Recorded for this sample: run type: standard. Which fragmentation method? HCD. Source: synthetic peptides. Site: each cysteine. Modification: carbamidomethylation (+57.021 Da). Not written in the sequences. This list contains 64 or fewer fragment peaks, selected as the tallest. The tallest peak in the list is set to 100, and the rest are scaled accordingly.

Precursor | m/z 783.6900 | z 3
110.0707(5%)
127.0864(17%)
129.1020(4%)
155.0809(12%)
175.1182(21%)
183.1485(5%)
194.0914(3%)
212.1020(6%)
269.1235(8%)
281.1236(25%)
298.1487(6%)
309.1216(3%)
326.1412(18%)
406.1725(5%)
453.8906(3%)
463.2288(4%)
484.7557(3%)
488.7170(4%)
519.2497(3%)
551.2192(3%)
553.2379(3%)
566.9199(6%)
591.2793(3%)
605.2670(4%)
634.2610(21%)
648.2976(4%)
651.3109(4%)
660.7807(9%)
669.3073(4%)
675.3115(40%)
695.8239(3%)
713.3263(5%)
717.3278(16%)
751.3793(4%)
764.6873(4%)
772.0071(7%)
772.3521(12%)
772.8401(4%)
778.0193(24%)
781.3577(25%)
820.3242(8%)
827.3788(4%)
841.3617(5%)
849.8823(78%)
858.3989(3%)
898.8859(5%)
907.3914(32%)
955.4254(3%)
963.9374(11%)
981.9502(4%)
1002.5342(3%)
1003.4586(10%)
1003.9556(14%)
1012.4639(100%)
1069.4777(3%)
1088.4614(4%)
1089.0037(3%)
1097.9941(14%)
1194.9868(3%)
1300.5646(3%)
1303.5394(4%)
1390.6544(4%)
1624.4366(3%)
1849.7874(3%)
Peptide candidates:
#1 GPGNPLDHQITNERGEPSCDR - secure
Mods: only the fixed ones
Chemical formula: C94H149N33O36S
Mass error: -3.5 ppm
Explained intensity: 78%
Bonds covered: 15 of 20
Stretches of unproven order: T11-N12, G15-E16, P17-D20
Annotated peaks: 175.1182 [y1]; 634.2610 [y5]; 820.3242 [y7]; 488.7170 [y8^2]; 553.2379 [y9^2]; 660.7807 [y11^2]; 717.3278 [y12^2]; 781.3577 [y13^2]; 849.8823 [y14^2]; 907.3914 [y15^2]; 963.9374 [y16^2]; 1012.4639 [y17^2]; 1069.4777 [y18^2]; 713.3263 [y18^3]; 1097.9941 [y19^2]; 764.6873 [y20^3]; 155.0809 [b2]; 212.1020 [b3]; 326.1412 [b4]; 651.3109 [b7]; 858.3989 [b16^2]; 1303.5394 [y11-17]; 772.3521 [y13-18^2]; 772.8401 [y13-17^2]; 841.3617 [y14-17^2]; 898.8859 [y15-17^2]; 955.4254 [y16-17^2]; 1003.4586 [y17-18^2]; 1003.9556 [y17-17^2]; 1089.0037 [y19-18^2]; 194.0914 [b3-18]; 309.1216 [b4-17]; 406.1725 [b5-17]; 519.2497 [b6-17]; 127.0864 [a2]; 298.1487 [a4]; 778.0193 [parent-17^3]; 269.1235 [int. PGN]; 463.2288 [int. PLDH]; 110.0707 [immonium H]